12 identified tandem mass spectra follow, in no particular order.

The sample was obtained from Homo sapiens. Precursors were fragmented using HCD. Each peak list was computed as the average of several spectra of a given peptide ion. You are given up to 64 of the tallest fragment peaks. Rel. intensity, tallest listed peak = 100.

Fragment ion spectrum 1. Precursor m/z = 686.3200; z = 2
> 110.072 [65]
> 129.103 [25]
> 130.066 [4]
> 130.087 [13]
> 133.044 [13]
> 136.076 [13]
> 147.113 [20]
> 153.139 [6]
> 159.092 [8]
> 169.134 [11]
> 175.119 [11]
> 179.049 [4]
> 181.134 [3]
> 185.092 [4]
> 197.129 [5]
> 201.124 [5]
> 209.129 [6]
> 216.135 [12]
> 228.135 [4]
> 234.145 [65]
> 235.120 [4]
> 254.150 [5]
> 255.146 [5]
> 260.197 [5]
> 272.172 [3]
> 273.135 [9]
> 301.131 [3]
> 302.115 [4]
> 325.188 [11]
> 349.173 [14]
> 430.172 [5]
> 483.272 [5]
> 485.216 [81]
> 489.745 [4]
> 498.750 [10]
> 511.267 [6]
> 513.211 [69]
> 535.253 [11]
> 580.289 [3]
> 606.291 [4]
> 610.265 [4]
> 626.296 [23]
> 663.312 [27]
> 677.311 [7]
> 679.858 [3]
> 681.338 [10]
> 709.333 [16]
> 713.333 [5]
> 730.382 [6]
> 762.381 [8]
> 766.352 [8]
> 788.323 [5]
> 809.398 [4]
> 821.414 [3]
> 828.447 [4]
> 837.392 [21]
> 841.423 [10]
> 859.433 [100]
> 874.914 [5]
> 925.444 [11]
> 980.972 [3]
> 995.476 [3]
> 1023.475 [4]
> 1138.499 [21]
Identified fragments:
859.43	y8
485.22	a4
513.21	b4
110.07	Imm-H
234.15	y2
663.31	y6
129.10	y1-H2O
626.30	int. PVGAWD
1138.50	b10
837.39	b8
147.11	y1
709.33	b6
349.17	y3
130.09	y1-NH3
136.08	Imm-Y
216.14	y2-H2O
325.19	int. PVGA
535.25	y4
169.13	int. PV-CO
681.34	a6
841.42	y8-H2O
498.75	y9++
273.14	int. YH-CO
766.35	b7
762.38	y7
159.09	Imm-W
677.31	parent-H2O++
511.27	int. PVGAW
430.17	int. GAWD
197.13	int. PV
254.15	int. PVG
1023.48	b9
610.27	b5
809.40	a8
302.12	int. WD
489.75	y9-H2O++
606.29	y5
185.09	a2
235.12	int. HP
228.14	int. VGA
995.48	a9
301.13	int. YH
Proposed peptides:
1. Q[Gln->pyro-Glu]TYHPVGAWDSK (confident)
Intensity explained: 86%; Order taken from the database: Q1-Y3

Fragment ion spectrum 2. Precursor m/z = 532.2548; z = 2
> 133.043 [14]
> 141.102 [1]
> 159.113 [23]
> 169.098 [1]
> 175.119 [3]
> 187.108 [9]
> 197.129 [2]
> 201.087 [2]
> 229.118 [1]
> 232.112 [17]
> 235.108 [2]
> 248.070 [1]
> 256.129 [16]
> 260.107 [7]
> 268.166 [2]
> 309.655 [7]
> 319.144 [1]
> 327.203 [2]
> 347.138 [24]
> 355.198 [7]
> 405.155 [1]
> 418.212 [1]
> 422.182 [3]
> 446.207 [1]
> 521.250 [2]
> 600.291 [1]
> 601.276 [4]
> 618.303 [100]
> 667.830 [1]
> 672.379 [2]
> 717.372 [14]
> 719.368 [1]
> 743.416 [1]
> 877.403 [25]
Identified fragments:
618.30	y5
877.40	y7
347.14	b3
159.11	a2
232.11	int. VC[Carbamidomethyl]-CO
717.37	y6
133.04	Imm-C(cam)
187.11	b2
309.66	y5++
260.11	int. VC[Carbamidomethyl]
601.28	y5-NH3
422.18	y3
175.12	y1
521.25	y4
197.13	int. VP
319.14	a3
405.16	y3-NH3
169.10	b2-H2O
600.29	y5-H2O
248.07	int. SC[Carbamidomethyl]
418.21	a4
446.21	b4
Proposed peptides:
1. SVC[Carbamidomethyl]VPVSC[Carbamidomethyl]R (confident)
Intensity explained: 87%; Order taken from the database: S1-V2, S7-C8

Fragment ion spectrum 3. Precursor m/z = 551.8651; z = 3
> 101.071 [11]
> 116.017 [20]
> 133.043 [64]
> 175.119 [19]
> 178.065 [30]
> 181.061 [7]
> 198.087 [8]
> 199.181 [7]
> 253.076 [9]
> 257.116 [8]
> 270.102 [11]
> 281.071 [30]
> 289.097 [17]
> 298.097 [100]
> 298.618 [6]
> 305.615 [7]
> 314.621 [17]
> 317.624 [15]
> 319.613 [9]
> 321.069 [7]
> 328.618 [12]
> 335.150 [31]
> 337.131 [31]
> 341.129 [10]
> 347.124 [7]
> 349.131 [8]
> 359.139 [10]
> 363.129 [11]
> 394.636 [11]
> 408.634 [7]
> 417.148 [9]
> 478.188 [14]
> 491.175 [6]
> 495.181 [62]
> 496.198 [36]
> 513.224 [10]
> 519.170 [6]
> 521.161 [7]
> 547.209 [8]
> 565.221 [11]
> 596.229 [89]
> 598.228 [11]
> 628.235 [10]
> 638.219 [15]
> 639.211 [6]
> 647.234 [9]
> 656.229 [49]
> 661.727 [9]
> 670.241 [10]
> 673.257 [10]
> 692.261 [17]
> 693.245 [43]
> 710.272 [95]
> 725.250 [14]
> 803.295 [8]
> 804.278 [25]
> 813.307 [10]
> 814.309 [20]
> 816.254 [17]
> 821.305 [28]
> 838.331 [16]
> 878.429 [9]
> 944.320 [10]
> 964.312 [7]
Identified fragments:
298.10	b2
710.27	y5
596.23	y4
133.04	a1
495.18	y3
656.23	b5
693.25	y5-NH3
496.20	b4
335.15	y2
821.31	y6-NH3
175.12	y1
289.10	int. C[Carbamidomethyl]Q
692.26	y5-H2O
816.25	b6
838.33	y6
638.22	b5-H2O
478.19	b4-H2O
328.62	b5++
101.07	Imm-Q
270.10	a2
359.14	int. PTC[Carbamidomethyl]
628.24	a5
670.24	y10-NH3++
944.32	b7
341.13	int. PTC[Carbamidomethyl]-H2O
647.23	int. PTC[Carbamidomethyl]C[Carbamidomethyl]Q
319.61	b5-H2O++
408.63	b6++
347.12	y5-NH3++
321.07	int. C[Carbamidomethyl]C[Carbamidomethyl]
298.62	y4++
639.21	b5-H2O iso1
519.17	int. PTC[Carbamidomethyl]C[Carbamidomethyl]
491.18	y7-NH3++
Proposed peptides:
1. C[Carbamidomethyl]HPTC[Carbamidomethyl]C[Carbamidomethyl]QNTC[Carbamidomethyl]C[Carbamidomethyl]R (confident)
Intensity explained: 69%; Order taken from the database: C1-H2, P3-T4

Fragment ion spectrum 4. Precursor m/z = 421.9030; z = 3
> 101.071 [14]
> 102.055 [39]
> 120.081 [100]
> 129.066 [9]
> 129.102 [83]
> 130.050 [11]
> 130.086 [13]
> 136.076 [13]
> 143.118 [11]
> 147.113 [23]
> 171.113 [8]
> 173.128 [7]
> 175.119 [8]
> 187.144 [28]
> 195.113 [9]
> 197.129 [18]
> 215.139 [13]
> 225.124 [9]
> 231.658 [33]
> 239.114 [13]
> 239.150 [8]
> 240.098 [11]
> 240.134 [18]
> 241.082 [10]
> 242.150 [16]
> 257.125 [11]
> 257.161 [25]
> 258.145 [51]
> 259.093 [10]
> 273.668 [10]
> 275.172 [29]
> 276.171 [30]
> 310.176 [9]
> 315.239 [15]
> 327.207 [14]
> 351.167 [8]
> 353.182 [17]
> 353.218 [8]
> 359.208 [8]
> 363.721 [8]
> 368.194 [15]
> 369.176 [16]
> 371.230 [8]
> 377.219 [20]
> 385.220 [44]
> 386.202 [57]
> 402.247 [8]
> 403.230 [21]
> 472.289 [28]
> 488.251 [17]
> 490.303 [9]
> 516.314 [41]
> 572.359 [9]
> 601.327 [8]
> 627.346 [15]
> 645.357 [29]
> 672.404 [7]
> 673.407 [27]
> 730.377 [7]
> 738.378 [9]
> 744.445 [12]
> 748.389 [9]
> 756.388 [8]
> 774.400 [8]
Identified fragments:
120.08	Imm-F
129.10	y1-H2O
386.20	y3-NH3
258.15	y2-NH3
385.22	y3-H2O
516.31	y4
102.06	Imm-E
276.17	b2
645.36	y5
275.17	y2
472.29	b4-H2O
187.14	int. TI-CO
257.16	y2-H2O
147.11	y1
403.23	y3
377.22	b3
197.13	int. TI-H2O
242.15	int. LQ
627.35	y5-H2O
101.07	Imm-Q
215.14	int. TI
130.09	y1-NH3
257.13	int. QQ
241.08	int. EE-H2O
259.09	int. EE
310.18	b5++
490.30	b4
748.39	b6
359.21	b3-H2O
774.40	y6
756.39	y6-H2O
730.38	b6-H2O
Proposed peptides:
1. FKTIEELQQK (confident)
Intensity explained: 68%; Order taken from the database: F1-K2

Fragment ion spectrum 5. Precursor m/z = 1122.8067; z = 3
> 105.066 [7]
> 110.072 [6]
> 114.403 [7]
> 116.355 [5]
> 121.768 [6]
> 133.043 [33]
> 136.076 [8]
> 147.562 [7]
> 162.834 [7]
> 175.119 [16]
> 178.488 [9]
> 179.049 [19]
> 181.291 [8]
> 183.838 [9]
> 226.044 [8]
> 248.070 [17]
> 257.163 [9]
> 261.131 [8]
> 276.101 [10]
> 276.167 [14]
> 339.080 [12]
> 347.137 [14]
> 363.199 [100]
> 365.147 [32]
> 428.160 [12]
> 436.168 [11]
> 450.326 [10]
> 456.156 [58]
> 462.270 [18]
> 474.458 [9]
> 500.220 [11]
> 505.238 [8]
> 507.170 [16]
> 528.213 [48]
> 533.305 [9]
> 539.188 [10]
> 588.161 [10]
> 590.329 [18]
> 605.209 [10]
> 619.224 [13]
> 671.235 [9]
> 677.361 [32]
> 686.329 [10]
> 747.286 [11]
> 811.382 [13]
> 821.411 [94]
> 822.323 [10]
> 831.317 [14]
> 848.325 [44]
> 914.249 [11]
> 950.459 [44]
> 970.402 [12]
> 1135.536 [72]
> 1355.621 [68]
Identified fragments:
363.20	y3
821.41	y9
1135.54	y12
1355.62	y14
456.16	b4
950.46	y10
848.33	b7
133.04	Imm-C(cam)
677.36	y7
590.33	y6
462.27	y4
248.07	int. SC[Carbamidomethyl]
175.12	y1
276.17	y2
619.22	b5
811.38	y18-H2O++
428.16	a4
747.29	b6
539.19	int. SC[Carbamidomethyl]YQ
533.31	y5
136.08	Imm-Y
Proposed peptides:
1. Q[Gln->pyro-Glu]PSC[Carbamidomethyl]YQTSSC[Carbamidomethyl]GTGC[Carbamidomethyl]GIGGGIGYGQEGSSGAVSTR (fairly confident)
Intensity explained: 65%; Order taken from the database: Q1-C4, S8-I20, G21-Y22, G23-Q24, G26-S27

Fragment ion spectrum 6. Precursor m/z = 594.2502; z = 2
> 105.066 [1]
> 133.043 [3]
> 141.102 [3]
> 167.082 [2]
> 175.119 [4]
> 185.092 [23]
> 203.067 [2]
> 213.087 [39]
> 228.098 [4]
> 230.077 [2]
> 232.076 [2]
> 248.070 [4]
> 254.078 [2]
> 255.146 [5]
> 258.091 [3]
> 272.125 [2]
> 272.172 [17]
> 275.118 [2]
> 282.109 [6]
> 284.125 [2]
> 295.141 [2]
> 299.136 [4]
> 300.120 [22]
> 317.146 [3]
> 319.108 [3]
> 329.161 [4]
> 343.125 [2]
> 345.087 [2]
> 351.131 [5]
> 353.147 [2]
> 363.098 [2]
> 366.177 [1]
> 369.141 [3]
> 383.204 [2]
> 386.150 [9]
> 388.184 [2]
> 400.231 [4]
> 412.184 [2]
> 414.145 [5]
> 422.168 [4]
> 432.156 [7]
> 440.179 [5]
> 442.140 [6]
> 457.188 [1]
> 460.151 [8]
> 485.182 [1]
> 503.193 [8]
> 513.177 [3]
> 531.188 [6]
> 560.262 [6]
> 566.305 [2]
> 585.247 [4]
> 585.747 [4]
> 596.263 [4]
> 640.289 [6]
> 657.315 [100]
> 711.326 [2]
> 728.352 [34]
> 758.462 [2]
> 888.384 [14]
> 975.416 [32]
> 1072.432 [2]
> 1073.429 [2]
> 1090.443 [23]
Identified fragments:
657.32	y5
213.09	b2
728.35	y6
975.42	y8
1090.44	y9
185.09	a2
300.12	b3
272.17	y2
888.38	y7
386.15	int. PC[Carbamidomethyl]Q
503.19	a5
460.15	b4
432.16	a4
531.19	b5
442.14	b4-H2O
560.26	y4
282.11	b3-H2O
640.29	y5-NH3
255.15	y2-NH3
329.16	y5++
400.23	y3
175.12	y1
585.75	parent-H2O++ iso1
248.07	int. SC[Carbamidomethyl]
585.25	parent-H2O++
258.09	int. PC[Carbamidomethyl]
513.18	b5-H2O
133.04	Imm-C(cam)
319.11	int. SC[Carbamidomethyl]A
345.09	int. DSC[Carbamidomethyl]-H2O
272.13	a3
1073.43	y9-H2O iso1
203.07	int. DS
711.33	y6-NH3
232.08	int. C[Carbamidomethyl]A
1072.43	y9-H2O
383.20	y3-NH3
363.10	int. DSC[Carbamidomethyl]
457.19	int. APC[Carbamidomethyl]Q
Proposed peptides:
1. PDSC[Carbamidomethyl]APC[Carbamidomethyl]QPR (confident)
Intensity explained: 86%; Order taken from the database: none

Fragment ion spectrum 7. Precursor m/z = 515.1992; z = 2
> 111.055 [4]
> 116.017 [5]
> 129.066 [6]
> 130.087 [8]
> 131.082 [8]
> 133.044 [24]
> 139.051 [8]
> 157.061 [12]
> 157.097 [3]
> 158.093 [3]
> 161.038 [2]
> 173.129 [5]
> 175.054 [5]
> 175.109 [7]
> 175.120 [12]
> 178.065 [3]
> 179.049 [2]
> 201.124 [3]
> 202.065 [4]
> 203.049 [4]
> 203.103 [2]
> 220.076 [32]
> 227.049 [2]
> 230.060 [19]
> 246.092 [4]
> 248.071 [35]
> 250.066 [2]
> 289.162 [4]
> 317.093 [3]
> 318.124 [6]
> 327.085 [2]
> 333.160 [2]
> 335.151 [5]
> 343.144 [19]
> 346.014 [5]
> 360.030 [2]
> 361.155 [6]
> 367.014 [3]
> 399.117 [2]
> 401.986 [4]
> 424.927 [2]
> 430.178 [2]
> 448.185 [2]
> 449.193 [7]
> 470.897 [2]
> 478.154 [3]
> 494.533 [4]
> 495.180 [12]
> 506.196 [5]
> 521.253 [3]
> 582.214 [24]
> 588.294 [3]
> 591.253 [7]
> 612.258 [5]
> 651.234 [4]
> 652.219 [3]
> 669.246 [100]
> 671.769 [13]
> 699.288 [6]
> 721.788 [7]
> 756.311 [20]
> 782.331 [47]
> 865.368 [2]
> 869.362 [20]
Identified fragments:
669.25	y5
782.33	y6
248.07	b2
220.08	a2
582.21	y4
133.04	a1
869.36	y7
230.06	b2-H2O
343.14	b3-H2O
495.18	y3
175.12	y1
318.12	y2-NH3
361.16	b3
506.20	parent-H2O++
335.15	y2
173.13	int. SI-CO
651.23	y5-H2O
201.12	int. SI
652.22	y5-NH3
158.09	y1-NH3
478.15	y3-NH3
333.16	a3
448.19	b4
430.18	b4-H2O
Proposed peptides:
1. C[Carbamidomethyl]SISSC[Carbamidomethyl]C[Carbamidomethyl]R (confident)
Intensity explained: 67%; Order taken from the database: none

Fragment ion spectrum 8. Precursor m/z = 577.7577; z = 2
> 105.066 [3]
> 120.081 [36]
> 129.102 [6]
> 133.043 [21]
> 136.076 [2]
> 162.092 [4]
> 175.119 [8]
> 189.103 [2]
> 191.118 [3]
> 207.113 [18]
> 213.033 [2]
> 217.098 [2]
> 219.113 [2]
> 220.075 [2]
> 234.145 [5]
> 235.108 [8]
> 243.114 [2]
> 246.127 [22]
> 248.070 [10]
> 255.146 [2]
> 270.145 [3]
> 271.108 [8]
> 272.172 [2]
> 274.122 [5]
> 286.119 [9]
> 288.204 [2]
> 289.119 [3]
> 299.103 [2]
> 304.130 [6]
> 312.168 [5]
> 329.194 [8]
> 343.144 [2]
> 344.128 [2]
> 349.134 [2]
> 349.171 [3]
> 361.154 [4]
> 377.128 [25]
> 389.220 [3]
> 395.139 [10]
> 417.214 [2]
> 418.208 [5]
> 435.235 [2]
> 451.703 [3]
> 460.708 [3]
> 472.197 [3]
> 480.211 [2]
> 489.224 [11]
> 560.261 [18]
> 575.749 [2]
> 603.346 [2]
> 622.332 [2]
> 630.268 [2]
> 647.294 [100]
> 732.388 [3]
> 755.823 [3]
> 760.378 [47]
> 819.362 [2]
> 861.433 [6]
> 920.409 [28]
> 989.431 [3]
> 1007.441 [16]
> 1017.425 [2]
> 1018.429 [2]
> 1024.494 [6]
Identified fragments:
647.29	y6
760.38	y7
120.08	Imm-F
920.41	y8
377.13	b3-H2O
246.13	int. C[Carbamidomethyl]I-CO
133.04	Imm-C(cam)
207.11	a2
560.26	y5
1007.44	y9
489.22	y4
248.07	int. SC[Carbamidomethyl]
395.14	b3
329.19	y3
175.12	y1
235.11	b2
274.12	int. C[Carbamidomethyl]I
312.17	y3-NH3
361.15	int. SC[Carbamidomethyl]I
472.20	y4-NH3
460.71	y8++
989.43	y9-H2O
451.70	y8-H2O++
255.15	y2-NH3
272.17	y2
343.14	int. SC[Carbamidomethyl]I-H2O
217.10	b2-H2O
220.08	int. SC[Carbamidomethyl]-CO
630.27	y6-NH3
Proposed peptides:
1. FSC[Carbamidomethyl]ISAC[Carbamidomethyl]GPR (confident)
Intensity explained: 78%; Order taken from the database: none

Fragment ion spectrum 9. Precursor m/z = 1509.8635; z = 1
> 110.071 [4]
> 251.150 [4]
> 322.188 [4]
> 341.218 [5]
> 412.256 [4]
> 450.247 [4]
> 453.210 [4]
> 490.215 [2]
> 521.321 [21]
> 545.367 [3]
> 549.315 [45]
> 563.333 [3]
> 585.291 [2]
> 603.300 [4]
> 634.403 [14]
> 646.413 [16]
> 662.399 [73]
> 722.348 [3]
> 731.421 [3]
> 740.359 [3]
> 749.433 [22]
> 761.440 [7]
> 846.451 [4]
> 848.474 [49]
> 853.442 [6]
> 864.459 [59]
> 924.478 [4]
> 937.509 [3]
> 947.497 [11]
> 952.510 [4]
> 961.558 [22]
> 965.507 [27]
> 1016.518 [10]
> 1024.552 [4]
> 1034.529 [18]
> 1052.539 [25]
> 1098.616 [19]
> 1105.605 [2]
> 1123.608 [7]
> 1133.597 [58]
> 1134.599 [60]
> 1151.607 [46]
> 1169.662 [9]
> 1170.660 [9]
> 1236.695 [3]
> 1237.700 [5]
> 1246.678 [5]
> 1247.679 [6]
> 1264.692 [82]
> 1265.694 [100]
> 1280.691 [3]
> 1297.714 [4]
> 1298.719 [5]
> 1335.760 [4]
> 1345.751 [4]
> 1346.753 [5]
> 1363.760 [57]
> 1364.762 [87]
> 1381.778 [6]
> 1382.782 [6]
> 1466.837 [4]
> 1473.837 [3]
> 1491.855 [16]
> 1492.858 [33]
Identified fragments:
1265.69	b12 iso1
1364.76	b13 iso1
1264.69	b12
662.40	b6
1134.60	b11-H2O iso1
864.46	b8
1133.60	b11-H2O
1363.76	b13
848.47	y8
1151.61	b11
549.32	b5
965.51	b9
1052.54	b10
749.43	b7
961.56	y9
521.32	a5
1098.62	y10
1034.53	b10-H2O
1491.86	parent-H2O
646.41	y6
634.40	a6
947.50	b9-H2O
1170.66	y11 iso1
1169.66	y11
1123.61	a11
761.44	y7
1247.68	b12-H2O iso1
1346.75	b13-H2O iso1
1298.72	y12 iso1
1246.68	b12-H2O
341.22	b3
450.25	int. LQAH
846.45	b8-H2O
453.21	int. HISD
1024.55	a10
251.15	int. HI
1297.71	y12
322.19	int. AHI
412.26	b4
1345.75	b13-H2O
1335.76	a13
110.07	Imm-H
937.51	a9
731.42	b7-H2O
1236.70	a12
545.37	y5
1280.69	y12-NH3
Proposed peptides:
1. VLQAHISDTSVIVK (confident)
Intensity explained: 91%; Order taken from the database: V1-L2

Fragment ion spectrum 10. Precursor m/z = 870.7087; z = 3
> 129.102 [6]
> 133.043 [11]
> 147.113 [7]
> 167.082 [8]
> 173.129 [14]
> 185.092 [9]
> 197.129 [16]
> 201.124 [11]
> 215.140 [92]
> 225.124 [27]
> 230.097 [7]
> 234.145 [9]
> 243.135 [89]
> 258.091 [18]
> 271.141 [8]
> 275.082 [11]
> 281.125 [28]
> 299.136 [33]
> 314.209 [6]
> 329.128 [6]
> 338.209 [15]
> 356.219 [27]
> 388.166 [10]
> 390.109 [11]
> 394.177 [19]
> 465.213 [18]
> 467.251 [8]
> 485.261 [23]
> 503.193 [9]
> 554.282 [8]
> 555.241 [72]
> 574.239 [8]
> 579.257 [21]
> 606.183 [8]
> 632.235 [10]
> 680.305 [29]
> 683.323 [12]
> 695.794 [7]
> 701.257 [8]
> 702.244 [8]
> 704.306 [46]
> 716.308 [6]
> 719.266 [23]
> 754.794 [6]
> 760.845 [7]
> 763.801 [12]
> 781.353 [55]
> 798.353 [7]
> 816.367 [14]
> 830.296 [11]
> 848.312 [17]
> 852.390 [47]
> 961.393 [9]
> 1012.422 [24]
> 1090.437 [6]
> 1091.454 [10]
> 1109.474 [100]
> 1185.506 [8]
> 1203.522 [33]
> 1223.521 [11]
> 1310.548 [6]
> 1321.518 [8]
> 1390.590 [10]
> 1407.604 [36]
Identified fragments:
1109.47	y10
215.14	a2
243.14	b2
555.24	y10++
781.35	y7
852.39	y8
704.31	y13++
1407.60	y13
299.14	int. PSN
1203.52	b10
680.31	y6
281.13	y5-H2O++
356.22	b3
225.12	b2-H2O
1012.42	y9
485.26	b4
579.26	y5
394.18	y3
258.09	int. PC[Carbamidomethyl]
465.21	y4
338.21	b3-H2O
816.37	b7
683.32	b6-H2O
390.11	int. DC[Carbamidomethyl]N
275.08	int. C[Carbamidomethyl]N
1223.52	y11
133.04	Imm-C(cam)
1091.45	y10-H2O
388.17	int. C[Carbamidomethyl]NL
503.19	int. DC[Carbamidomethyl]NL
234.15	y2
185.09	int. PS
1185.51	b10-H2O
467.25	b4-H2O
167.08	int. PS-H2O
554.28	b5-H2O
230.10	int. PC[Carbamidomethyl]-CO
798.35	b7-H2O
695.79	y13-NH3++
760.85	y14++
147.11	y1
329.13	int. PC[Carbamidomethyl]A
1090.44	b9
1310.55	y12
129.10	y1-H2O
Proposed peptides:
1. [Acetyl]-SLLESEDC[Carbamidomethyl]NLPSNPC[Carbamidomethyl]ATTNAC[Carbamidomethyl]SK (confident)
Intensity explained: 84%; Order taken from the database: S1-L2, S5-D7, C8-N9

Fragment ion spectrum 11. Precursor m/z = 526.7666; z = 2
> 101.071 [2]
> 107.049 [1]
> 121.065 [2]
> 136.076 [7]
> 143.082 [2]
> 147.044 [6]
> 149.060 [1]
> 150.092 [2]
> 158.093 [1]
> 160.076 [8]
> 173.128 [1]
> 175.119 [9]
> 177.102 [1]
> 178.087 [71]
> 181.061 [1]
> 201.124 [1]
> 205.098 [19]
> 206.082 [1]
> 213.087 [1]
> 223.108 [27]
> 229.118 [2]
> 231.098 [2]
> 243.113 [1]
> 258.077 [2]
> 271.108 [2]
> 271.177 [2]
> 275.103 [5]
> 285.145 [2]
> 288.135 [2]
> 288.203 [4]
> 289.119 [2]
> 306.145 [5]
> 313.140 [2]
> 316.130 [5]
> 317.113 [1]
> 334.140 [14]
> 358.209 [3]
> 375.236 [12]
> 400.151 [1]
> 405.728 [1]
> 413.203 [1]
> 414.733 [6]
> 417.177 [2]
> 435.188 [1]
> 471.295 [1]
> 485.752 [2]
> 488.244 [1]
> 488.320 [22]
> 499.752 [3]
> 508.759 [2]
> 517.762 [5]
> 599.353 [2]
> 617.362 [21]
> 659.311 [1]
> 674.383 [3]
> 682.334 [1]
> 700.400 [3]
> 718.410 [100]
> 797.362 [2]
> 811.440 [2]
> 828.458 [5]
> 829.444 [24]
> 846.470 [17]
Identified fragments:
718.41	y6
178.09	a1
829.44	y7-H2O
488.32	y4
617.36	y5
375.24	y3
175.12	y1
136.08	Imm-Y
517.76	parent-H2O++
288.20	y2
700.40	y6-H2O
358.21	y3-NH3
599.35	y5-H2O
271.18	y2-NH3
231.10	int. ET
201.12	int. LS
471.30	y4-NH3
158.09	y1-NH3
317.11	b2-H2O
206.08	b1
173.13	int. LS-CO
213.09	int. ET-H2O
Proposed peptides:
1. [Acetyl]-YETELSLR (confident)
Intensity explained: 64%; Order taken from the database: none

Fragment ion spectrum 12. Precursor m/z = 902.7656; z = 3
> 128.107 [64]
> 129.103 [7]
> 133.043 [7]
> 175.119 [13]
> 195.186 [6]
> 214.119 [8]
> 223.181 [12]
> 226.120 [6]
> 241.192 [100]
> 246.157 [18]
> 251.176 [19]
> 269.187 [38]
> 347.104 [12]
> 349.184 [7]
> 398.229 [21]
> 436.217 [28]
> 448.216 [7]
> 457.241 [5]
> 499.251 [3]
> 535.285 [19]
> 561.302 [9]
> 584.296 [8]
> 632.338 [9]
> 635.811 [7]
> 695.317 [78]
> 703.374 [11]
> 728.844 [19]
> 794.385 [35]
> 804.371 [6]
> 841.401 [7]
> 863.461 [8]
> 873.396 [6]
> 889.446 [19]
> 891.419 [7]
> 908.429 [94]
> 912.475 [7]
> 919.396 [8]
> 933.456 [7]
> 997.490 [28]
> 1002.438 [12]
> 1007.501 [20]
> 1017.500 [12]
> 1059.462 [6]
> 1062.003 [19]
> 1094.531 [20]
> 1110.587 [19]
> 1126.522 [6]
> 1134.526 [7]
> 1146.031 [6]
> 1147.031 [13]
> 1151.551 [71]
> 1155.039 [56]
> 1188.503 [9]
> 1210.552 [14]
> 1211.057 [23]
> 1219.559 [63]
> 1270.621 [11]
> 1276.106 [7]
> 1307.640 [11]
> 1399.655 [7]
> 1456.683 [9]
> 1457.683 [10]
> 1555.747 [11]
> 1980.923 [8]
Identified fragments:
241.19	a2
908.43	y8
695.32	y6
1151.55	y11
128.11	a1
1219.56	y22++
1155.04	y21++
269.19	b2
794.39	y7
436.22	y4
997.49	b8
1211.06	y22-NH3++
398.23	b3
1094.53	y10
1007.50	y9
728.84	b12++
1110.59	b9
535.29	y5
251.18	b2-H2O
1062.00	y19++
1210.55	y22-H2O++
175.12	y1
347.10	int. C[Carbamidomethyl]EG
1270.62	b10
1307.64	y13
1555.75	b13
1457.68	b12 iso1
1456.68	b12
584.30	b5
214.12	int. VN
1276.11	y23++
349.18	y3
841.40	b7
133.04	Imm-C(cam)
635.81	b10++
933.46	y17++
1399.66	b11
1134.53	y11-NH3
1146.03	y21-H2O++
1126.52	y20++
499.25	b8++
Proposed peptides:
1. [Acetyl]-LLEGEEQRLC[Carbamidomethyl]EGVGSVNVC[Carbamidomethyl]VSSSR (confident)
Intensity explained: 83%; Order taken from the database: E6-Q7